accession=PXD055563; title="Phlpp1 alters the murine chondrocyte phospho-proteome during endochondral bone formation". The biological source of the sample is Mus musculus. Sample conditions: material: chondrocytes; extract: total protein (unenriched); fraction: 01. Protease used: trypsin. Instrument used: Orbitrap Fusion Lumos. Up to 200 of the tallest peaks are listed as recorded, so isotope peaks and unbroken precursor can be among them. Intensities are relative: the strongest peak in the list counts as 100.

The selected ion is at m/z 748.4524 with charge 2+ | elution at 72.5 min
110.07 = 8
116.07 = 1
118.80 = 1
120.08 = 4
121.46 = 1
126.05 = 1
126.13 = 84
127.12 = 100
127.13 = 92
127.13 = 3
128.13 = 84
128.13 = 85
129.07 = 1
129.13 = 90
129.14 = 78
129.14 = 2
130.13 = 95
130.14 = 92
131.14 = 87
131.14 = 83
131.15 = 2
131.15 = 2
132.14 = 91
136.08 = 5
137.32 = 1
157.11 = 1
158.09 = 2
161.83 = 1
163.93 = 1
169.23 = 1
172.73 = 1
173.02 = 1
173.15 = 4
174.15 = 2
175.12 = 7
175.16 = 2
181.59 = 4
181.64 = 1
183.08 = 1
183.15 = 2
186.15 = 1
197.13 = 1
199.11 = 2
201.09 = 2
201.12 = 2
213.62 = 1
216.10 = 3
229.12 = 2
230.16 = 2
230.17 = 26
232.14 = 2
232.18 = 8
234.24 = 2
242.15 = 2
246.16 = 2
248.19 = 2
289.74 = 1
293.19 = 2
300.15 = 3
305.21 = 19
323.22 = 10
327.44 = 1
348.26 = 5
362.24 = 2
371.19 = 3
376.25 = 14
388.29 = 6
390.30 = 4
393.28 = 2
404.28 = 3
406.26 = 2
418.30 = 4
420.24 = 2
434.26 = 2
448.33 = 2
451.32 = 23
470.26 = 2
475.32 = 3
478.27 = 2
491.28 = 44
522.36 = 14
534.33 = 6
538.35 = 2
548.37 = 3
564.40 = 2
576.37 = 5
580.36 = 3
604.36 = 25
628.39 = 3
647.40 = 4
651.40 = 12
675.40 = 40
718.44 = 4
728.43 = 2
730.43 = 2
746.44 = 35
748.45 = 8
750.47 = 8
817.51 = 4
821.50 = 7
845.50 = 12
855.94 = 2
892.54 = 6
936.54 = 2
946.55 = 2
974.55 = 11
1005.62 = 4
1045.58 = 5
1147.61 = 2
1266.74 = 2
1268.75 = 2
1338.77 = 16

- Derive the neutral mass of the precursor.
  1494.890 Da; that is (m/z − 1.00728) times 2.

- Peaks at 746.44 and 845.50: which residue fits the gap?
  It works out to 99.06, which fits valine (V) (residue mass 99.07).

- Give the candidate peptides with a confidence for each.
  [TMTpro]-ADLAAVEAK[TMTpro], 99%

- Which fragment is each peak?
  * 126.13 = reporter
* 127.12 = reporter
* 127.13 = reporter
* 127.13 = reporter
* 128.13 = reporter
* 128.13 = reporter
* 129.13 = reporter
* 129.14 = reporter
* 129.14 = reporter
* 130.13 = reporter
* 130.14 = reporter
* 131.14 = reporter
* 131.14 = reporter
* 131.15 = reporter
* 131.15 = reporter
* 132.14 = reporter
* 183.08 = EA-H2O internal
* 201.09 = EA internal
* 201.12 = DL-CO internal
* 229.12 = DL internal
* 242.15 = AAV internal
* 300.15 = DLA internal
* 305.21 = whole tag
* 348.26 = a(1)
* 371.19 = DLAA internal
* 376.25 = b(1)
* 451.32 = y(1)
* 491.28 = b(2)
* 522.36 = y(2)
* 576.37 = a(3)
* 604.36 = b(3)
* 647.40 = a(4)
* 651.40 = y(3)
* 675.40 = b(4)
* 718.44 = a(5)
* 728.43 = b(5)-H2O
* 746.44 = b(5)
* 748.45 = p 2+
* 750.47 = y(4)
* 817.51 = a(6)
* 821.50 = y(5)
* 845.50 = b(6)
* 892.54 = y(6)
* 946.55 = a(7)
* 974.55 = b(7)
* 1005.62 = y(7)
* 1045.58 = b(8)